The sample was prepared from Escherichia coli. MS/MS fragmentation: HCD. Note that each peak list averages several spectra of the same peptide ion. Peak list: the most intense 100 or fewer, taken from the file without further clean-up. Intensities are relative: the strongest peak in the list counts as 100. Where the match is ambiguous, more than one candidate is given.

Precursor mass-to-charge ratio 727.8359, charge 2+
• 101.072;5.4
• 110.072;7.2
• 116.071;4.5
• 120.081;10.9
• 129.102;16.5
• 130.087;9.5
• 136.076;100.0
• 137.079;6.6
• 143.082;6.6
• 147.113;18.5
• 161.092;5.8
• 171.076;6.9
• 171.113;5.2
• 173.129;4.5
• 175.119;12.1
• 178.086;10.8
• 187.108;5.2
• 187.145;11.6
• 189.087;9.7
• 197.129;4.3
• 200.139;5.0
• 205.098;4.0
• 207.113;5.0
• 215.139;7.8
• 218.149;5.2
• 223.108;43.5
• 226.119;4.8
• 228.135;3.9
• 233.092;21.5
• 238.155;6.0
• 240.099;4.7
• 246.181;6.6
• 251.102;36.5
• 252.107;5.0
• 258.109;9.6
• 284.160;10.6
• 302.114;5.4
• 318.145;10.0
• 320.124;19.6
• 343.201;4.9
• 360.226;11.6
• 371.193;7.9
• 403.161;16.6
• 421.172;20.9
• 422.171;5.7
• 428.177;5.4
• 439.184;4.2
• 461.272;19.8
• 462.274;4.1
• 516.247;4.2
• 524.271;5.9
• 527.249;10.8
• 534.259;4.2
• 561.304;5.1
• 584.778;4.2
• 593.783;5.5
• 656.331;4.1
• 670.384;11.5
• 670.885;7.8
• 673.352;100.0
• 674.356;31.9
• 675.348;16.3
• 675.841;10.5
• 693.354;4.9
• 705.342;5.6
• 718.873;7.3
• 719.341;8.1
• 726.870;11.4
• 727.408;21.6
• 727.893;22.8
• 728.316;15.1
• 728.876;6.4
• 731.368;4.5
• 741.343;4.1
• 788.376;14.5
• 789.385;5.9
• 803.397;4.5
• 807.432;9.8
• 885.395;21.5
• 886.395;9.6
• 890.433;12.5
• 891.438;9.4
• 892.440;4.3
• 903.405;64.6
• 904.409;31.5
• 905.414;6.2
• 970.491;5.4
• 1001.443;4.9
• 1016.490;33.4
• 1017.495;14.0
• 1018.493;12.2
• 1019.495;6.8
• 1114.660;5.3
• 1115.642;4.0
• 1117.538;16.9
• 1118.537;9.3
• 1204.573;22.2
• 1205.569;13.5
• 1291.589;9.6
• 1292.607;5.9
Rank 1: YSSTIS(+27.99)DPDTNVK
Assignment confidence: 99%
Other contenders: none close
PTMs: formylation on S6
Calculated mass: 1453.6573 Da
Cleavages seen: 11 of 12
Protein match: 2-oxoglutarate dehydrogenase E1 component (sucA, P0AFG3)
Protein positions: 76-88
Taxon: Escherichia coli
Residues the ladder does not order: P8-D9
Peak labels: y1-H2O (129.102) | y1-NH3 (130.087) | immonium Y (136.076) | immonium Y M+1 (137.079) | y1 (147.113) | internal ST-CO (161.092) | internal ST-H2O (171.076) | internal TI-CO (187.145) | internal ST (189.087) | internal TI-H2O (197.129) | internal TI (215.139) | a2 (223.108) | b2-H2O (233.092) | y2 (246.181) | b2 (251.102) | b2 M+1 (252.107) | b3-H2O (320.124) | y3-NH3 (343.201) | y3 (360.226) | b4-H2O (421.172) | b4-H2O M+1 (422.171) | internal PDTN (428.177) | b4 (439.184) | y4 (461.272) | y4 M+1 (462.274) | internal PDTNV (527.249) | b5-H2O (534.259) | y11-H2O++ (593.783) | y6-NH3 (656.331) | y6 (673.352) | y6 M+1 (674.356) | y6 M+2 (675.348) | y7 (788.376) | y7 M+1 (789.385) | y8-H2O (885.395) | y8-H2O M+1 (886.395) | y8 (903.405) | y8 M+1 (904.409) | y8 M+2 (905.414) | y9 (1016.490) | y9 M+1 (1017.495) | y9 M+2 (1018.493) | y9 M+3 (1019.495) | y10 (1117.538) | y10 M+1 (1118.537) | y11 (1204.573) | y11 M+1 (1205.569) | y12 (1291.589) | y12 M+1 (1292.607)